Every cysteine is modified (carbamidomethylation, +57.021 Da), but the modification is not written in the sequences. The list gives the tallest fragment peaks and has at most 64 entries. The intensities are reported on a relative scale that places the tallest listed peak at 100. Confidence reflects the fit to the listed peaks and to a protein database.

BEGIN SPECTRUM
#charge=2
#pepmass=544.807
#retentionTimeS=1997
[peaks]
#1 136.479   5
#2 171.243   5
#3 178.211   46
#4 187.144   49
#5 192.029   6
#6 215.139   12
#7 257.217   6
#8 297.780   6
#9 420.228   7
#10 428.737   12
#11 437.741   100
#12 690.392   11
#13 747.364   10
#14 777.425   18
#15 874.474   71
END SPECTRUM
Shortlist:
1. TLPSTK[GG]ATR (fairly confident)
Modifications: a diglycine remnant of ubiquitin on K6; Chemical formula: C45H81N15O16; Calculated mass: 1087.5986 Da; Matched intensity: 75%; Cleavages seen: 3 of 8; Organism: Homo sapiens; Order taken from the database: T1-L2, T5-R9
Matched peaks: [(187.144, "a2"), (215.139, "b2"), (428.737, "y7-H2O 2+"), (437.741, "y7 2+"), (690.392, "y5"), (777.425, "y6"), (874.474, "y7")]

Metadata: Source species: Homo sapiens. Sample details: strain: HEK293T; material: cells; extract: K-ε-GG ubiquitin remnant peptide enrichment. Enzymatic digestion was performed using trypsin. Fragmentation: HCD; instrument: Orbitrap Fusion Lumos.